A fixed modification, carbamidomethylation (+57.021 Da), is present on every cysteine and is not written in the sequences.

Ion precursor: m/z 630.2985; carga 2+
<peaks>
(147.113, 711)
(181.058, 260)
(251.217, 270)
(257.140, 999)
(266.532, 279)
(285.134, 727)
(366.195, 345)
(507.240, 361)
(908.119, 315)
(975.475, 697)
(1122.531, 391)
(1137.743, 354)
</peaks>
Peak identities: {"y1": 147.113, "y8": 975.475, "y9": 1122.531, "b2": 285.134, "b3-18": 366.195, "a2": 257.140}
Proposed sequence: HFVVEENEEK, 90%
Molecular formula: C55H82N14O20
Explained intensity: 68%
From protein: Piwi domain-containing protein (CELE_Y104H12D.2, Q9N5A2)

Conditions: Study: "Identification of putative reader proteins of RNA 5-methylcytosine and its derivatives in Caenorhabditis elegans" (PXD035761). organism=Caenorhabditis elegans. Sample conditions: material: whole worm lysate, RNA bait pulldown; time: gravid adult; medium: NGM plates with E. coli HB101. Proteolysis was carried out with trypsin. Which instrument? Q Exactive. Fragment peaks have been charge-reduced to 1+ wherever their charge could be determined.